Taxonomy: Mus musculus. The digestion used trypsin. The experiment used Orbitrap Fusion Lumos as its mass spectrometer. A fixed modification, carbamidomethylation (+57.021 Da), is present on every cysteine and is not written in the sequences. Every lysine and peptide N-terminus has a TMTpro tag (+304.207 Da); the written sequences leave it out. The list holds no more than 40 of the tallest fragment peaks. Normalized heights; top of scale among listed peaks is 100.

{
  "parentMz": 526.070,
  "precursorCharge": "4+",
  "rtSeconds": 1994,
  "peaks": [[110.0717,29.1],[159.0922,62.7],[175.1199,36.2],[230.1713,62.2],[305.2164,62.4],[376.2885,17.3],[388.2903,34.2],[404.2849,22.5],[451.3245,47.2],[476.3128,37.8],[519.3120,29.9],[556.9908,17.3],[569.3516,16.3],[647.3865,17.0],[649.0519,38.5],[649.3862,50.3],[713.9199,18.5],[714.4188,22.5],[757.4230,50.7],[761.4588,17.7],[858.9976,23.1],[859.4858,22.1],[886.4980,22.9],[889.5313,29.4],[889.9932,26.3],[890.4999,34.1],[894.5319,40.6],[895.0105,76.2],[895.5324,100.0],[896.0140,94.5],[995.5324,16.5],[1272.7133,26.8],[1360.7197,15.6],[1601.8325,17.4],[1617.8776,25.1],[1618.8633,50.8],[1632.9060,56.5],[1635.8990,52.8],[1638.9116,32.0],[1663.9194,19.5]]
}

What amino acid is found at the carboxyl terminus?
Lysine, K.

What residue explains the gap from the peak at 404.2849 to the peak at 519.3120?
The gap is 115.0271, which matches aspartate (D), residue mass 115.0269.

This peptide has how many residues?
9 residues long.

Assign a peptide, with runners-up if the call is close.
#1 VDKWWGNRK, 0.99

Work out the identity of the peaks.
451.3245 = y1, 404.2849 = b1, 519.3120 = b2, 476.3128 = b3²⁺, 569.3516 = b4²⁺, 761.4588 = y4-NH3, 376.2885 = a1, 159.0922 = immonium W, 305.2164 = intact tag

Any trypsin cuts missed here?
Uncut after K3 and R8; total 2.

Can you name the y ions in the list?
y1.